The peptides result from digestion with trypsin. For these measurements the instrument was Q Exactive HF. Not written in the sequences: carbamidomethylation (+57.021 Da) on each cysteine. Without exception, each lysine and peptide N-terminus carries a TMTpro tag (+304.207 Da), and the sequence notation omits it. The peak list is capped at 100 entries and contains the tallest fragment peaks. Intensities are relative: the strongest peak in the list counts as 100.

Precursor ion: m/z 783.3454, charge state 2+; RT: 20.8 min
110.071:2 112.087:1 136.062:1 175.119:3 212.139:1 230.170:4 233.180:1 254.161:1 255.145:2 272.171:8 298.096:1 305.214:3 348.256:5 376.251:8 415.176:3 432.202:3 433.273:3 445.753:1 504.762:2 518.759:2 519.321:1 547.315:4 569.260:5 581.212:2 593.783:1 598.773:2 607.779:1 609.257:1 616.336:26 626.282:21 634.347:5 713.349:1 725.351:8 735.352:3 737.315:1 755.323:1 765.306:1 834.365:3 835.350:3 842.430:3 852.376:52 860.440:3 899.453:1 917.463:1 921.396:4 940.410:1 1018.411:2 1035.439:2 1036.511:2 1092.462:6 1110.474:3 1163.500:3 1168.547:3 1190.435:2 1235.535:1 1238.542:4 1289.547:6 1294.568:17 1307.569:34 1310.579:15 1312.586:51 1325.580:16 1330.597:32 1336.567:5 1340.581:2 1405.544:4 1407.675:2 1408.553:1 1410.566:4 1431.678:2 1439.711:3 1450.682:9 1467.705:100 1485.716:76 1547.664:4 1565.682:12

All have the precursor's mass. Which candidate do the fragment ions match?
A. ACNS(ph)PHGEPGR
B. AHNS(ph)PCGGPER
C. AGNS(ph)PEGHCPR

Option C: AGNS(ph)PEGHCPR. Matching the b and y ions to the spectrum gives 3 for A, 3 for B and 12 for C.

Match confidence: 0.99
Assignments: y7+ = 852.376, b4-H3PO4+ = 616.336, y5+ = 626.282, p+ = 1565.682, y2+ = 272.171, b1+ = 376.251, y10-H3PO4+ = 1092.462, y4+ = 569.260, a1+ = 348.256, y8-H3PO4+ = 921.396, b3+ = 547.315, y1+ = 175.119, y7-H2O+ = 834.365, y3+ = 432.202, y7-NH3+ = 835.350, y3-NH3+ = 415.176, tag ion = 305.214, b6-H3PO4+ = 842.430, b2+ = 433.273, b8-H3PO4++ = 518.759, y2-NH3+ = 255.145, Imm-H = 110.071, internal PEGHC = 581.212, y9-H3PO4+ = 1035.439, y10+ = 1190.435, b9-H3PO4++ = 598.773, b8-H3PO4+ = 1036.511, y6-H2O+ = 737.315, y2-H2O+ = 254.161, b7-H3PO4+ = 899.453, Imm-R-NH3 = 112.087, b6+ = 940.410, a3+ = 519.321, y5-NH3+ = 609.257, y6+ = 755.323